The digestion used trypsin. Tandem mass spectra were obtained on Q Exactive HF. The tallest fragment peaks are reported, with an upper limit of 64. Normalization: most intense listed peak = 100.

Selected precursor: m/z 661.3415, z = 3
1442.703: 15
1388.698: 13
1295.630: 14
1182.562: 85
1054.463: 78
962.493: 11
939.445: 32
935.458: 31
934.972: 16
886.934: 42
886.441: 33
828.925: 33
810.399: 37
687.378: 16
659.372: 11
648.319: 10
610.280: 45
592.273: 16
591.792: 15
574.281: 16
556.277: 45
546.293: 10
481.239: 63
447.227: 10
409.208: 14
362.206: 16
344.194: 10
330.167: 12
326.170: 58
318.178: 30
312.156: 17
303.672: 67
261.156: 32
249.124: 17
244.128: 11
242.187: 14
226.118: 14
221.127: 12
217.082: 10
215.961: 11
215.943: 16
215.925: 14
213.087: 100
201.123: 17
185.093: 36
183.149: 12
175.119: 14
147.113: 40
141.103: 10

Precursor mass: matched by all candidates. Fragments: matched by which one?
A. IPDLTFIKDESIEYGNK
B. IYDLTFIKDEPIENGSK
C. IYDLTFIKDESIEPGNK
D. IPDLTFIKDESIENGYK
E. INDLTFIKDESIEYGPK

Candidate A. How many b and y ions does each candidate match? 18 for A, 2 for B, 4 for C, 16 for D and 2 for E.

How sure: high
Matched peaks: 147.113 y1 | 261.156 y2 | 318.178 y3 | 481.239 y4 | 610.280 y5 | 810.399 y7 | 939.445 y8 | 1054.463 y9 | 1182.562 y10 | 591.792 y10²⁺ | 1295.630 y11 | 648.319 y11²⁺ | 1442.703 y12 | 828.925 y14²⁺ | 886.441 y15²⁺ | 934.972 y16²⁺ | 326.170 b3 | 687.378 b6 | 244.128 y2-NH3 | 592.273 y5-H2O | 183.149 a2 | 659.372 a6 | 185.093 internal-PD-CO | 201.123 internal-SI | 213.087 internal-PD | 217.082 internal-ES | 221.127 internal-TF-CO | 242.187 internal-IK | 249.124 internal-TF | 312.156 internal-DLT-H2O | 330.167 internal-DLT | 344.194 internal-LTF-H2O | 362.206 internal-LTF